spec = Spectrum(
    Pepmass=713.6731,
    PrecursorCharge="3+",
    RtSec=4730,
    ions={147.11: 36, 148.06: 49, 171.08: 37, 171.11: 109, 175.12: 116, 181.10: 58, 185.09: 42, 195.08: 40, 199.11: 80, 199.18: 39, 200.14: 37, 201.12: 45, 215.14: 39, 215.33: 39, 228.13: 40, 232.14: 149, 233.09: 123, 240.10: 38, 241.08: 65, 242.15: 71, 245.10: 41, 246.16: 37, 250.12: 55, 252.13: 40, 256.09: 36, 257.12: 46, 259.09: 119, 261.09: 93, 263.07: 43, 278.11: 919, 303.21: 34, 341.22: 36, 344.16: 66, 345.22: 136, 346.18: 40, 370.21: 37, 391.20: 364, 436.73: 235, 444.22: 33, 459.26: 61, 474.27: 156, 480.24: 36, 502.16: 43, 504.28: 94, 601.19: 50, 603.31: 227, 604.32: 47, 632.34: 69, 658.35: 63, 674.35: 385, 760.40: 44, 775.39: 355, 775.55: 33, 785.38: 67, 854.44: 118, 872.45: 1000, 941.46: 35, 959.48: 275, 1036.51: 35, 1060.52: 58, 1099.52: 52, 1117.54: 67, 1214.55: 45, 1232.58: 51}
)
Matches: {"YNILQQM(ox)DGTSPTAEEIGR": "almost certain, 99%"}
Calculated monoisotopic mass: 2137.9950 Da
Precursor mass error: +1.2 ppm
Share of listed intensity explained: 83%
Cleavages seen: 17 of 18
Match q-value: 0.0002
Protein: mitochondrial processing peptidase (PANT1444_LOCUS12372, A0A7S0ERV0)
Protein positions: 378-396
Observed mass: 2137.997 Da
Peak identities: 175.12 y1 | 232.14 y2 | 345.22 y3 | 474.27 y4 | 603.31 y5 | 674.35 y6 | 775.39 y7 | 872.45 y8 | 436.73 y8^2+ | 959.48 y9 | 480.24 y9^2+ | 1060.52 y10 | 1117.54 y11 | 1232.58 y12 | 278.11 b2 | 391.20 b3 | 504.28 b4 | 632.34 b5 | 760.40 b6 | 854.44 y8-H2O | 941.46 y9-H2O | 1099.52 y11-H2O | 1214.55 y12-H2O | 261.09 b2-NH3 | 250.12 a2 | 171.11 int(IG) | 181.10 int(PT-H2O) | 185.09 int(SP) | 199.11 int(PT) | 200.14 int(NI-CO) | 228.13 int(NI) | 241.08 int(EE-H2O) | 242.15 int(LQ) | 257.12 int(QQ) | 259.09 int(EE) | 263.07 int(M(ox)D) | 341.22 int(NIL) | 370.21 int(LQQ)

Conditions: Sample details: method: Q Exactive HF. The proteins underwent trypsin digestion. Fragmented using HCD.